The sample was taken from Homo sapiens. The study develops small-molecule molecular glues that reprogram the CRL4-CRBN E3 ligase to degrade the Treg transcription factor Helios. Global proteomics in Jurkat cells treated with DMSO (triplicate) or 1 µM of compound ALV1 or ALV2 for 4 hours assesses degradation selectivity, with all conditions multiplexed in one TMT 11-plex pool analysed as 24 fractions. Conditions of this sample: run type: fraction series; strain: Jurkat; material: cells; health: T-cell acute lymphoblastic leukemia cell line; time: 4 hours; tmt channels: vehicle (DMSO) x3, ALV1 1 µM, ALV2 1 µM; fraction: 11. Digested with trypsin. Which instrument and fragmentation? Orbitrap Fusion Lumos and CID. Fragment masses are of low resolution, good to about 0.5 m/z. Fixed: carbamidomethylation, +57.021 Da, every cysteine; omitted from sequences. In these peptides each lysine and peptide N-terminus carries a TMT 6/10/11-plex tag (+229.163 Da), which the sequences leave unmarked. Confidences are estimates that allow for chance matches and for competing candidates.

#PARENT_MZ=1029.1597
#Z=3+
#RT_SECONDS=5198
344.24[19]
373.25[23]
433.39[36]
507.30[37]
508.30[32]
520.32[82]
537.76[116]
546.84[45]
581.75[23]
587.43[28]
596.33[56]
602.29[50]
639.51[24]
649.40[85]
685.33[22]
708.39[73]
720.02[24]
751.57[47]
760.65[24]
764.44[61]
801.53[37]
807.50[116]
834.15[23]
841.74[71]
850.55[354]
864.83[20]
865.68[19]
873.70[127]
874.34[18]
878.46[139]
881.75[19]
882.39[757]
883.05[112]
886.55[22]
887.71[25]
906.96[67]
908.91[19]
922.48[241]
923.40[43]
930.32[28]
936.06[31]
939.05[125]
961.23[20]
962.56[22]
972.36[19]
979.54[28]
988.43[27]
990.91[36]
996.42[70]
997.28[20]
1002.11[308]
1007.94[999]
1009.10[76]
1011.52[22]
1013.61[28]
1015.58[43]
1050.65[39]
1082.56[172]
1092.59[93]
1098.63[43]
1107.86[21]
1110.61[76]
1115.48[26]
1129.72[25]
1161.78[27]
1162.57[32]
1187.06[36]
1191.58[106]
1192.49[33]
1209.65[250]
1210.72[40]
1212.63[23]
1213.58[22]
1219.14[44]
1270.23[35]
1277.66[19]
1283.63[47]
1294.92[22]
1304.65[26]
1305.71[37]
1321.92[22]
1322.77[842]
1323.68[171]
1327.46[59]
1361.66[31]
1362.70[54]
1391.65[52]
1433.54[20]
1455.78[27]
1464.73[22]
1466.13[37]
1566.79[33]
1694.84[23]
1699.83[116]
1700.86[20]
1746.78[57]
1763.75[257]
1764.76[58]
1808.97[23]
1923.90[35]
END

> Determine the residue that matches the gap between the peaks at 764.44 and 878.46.
The residue mass of asparagine (N) is 114.04, which matches the gap of 114.02.

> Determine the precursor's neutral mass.
3084.457 Da, found by subtracting 1.00728 from the m/z and multiplying the difference by 3.

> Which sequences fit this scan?
NYSNVDTSVIPFQNDM[+15.9949]HNDESGK, 99%

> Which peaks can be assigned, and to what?
b10 = 1322.77; y13++ = 882.39; y13 = 1763.75; b9 = 1209.65; b6 = 922.48; y17++ or a8 = 1082.56; b10 isotope = 1323.68; y6 = 878.46; y13-H2O++ = 873.70; y14++ = 939.05; b5 = 807.50; b9-H2O = 1191.58; b8-H2O = 1092.59; y4 = 649.40; y3 = 520.32; b8 = 1110.61; b4 = 708.39; y5 = 764.44; y13 isotope = 1764.76; y13-NH3 = 1746.78; y10 = 1391.65; b20++ = 1283.63; b19++ = 1219.14; b6 isotope = 923.40; y7 = 1015.58; b9 isotope = 1210.72; b2 = 507.30; b10-NH3 = 1305.71; y2 = 433.39; b15 = 1923.90; b9-H2O isotope = 1192.49; b12 = 1566.79; y8 = 1162.57; y15-H2O++ = 979.54; y15++ = 988.43; b18++ = 1161.78; b13 = 1694.84; b14 = 1808.97; b15++ = 962.56; y9 = 1277.66; b1 = 344.24

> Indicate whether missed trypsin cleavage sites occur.
None present.

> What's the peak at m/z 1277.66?
m/z 1277.66 = y9; the last 9 residues (DMHNDESGK), charge 1+.

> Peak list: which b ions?
b1, b2, b4, b5, b6, b8, b9, b10, b12, b13, b14, b15, b18, b19 and b20.